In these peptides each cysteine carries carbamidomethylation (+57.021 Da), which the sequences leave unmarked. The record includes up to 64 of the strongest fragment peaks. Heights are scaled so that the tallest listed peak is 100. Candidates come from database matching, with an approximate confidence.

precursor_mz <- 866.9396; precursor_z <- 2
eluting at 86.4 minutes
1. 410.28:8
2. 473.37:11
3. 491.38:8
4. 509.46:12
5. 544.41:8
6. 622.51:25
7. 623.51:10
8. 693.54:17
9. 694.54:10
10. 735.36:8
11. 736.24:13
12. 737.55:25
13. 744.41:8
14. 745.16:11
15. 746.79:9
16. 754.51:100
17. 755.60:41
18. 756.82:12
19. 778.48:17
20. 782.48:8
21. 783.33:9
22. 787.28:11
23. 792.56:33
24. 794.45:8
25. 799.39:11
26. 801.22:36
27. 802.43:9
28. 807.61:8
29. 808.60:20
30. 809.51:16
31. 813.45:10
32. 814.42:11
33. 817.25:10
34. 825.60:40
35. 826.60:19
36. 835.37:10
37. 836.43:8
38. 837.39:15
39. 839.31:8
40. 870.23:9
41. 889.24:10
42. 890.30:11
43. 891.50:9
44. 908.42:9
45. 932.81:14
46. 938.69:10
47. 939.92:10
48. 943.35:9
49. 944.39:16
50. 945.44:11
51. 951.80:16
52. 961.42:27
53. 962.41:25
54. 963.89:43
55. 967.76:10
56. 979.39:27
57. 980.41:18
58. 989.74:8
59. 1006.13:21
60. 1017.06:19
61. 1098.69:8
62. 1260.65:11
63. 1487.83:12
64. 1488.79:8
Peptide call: ASCTTNCLAPLAKVIN [very high, 99%]
Elemental formula: C72H125N21O24S2
Backbone bonds with an ion: 8 of 15
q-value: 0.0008
Specificity: one end was not made by the enzyme
Residues the ladder does not order: A1-N6, P10-L11, K13-V14
Annotated peaks:
473.37,y4
544.41,y5
737.55,y7-NH3
754.51,y7
755.60,y7 M+1
801.22,b15++
825.60,y8
826.60,y8 M+1
890.30,b8-H2O
908.42,b8
938.69,y9
961.42,b9-H2O
979.39,b9
980.41,b9 M+1
1098.69,y10
1260.65,b12
1487.83,b14
1488.79,b14 M+1

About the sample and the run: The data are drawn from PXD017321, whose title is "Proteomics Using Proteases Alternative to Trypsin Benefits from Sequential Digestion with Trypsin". Organism(s): Schizosaccharomyces pombe OY26. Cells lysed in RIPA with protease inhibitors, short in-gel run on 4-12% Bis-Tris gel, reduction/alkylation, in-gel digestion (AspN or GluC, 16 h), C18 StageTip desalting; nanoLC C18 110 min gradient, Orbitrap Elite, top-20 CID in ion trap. Conditions of this sample: strain: oy26; material: whole cell lysate; extract: in-gel digest with AspN. Enzyme: Asp-N. Instrument: LTQ Orbitrap Elite, CID. Fragment m/z values are accurate only to about 0.5.